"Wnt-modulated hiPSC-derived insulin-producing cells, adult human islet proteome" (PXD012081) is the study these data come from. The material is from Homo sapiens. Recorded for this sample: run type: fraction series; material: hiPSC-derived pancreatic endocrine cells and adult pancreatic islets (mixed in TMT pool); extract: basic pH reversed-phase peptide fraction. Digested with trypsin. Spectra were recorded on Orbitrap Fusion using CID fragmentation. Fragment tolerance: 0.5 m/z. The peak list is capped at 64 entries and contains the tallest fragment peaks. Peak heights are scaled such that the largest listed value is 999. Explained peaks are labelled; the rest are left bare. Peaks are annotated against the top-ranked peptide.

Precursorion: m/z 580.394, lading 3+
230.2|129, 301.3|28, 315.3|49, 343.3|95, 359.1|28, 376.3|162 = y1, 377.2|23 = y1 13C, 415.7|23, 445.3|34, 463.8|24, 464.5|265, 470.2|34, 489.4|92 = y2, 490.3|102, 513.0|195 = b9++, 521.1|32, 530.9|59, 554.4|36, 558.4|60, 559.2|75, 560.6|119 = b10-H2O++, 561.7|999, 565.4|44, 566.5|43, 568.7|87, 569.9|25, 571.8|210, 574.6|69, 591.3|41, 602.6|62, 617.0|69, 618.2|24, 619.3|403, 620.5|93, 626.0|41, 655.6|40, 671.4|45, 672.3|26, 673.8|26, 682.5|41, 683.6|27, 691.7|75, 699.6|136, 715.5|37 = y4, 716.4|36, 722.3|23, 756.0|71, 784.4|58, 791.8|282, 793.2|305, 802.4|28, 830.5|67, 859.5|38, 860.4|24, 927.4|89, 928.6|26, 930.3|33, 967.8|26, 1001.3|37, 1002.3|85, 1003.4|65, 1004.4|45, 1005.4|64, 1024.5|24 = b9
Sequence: (ac)-MVLLLILSVLLLK(tmt) [strong]
Calculated monoisotopic mass: 1738.1609 Da | Explained intensity: 11% | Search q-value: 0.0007 | Measured neutral mass: 1738.160 Da | Order not fixed by the main ion series: M1-V9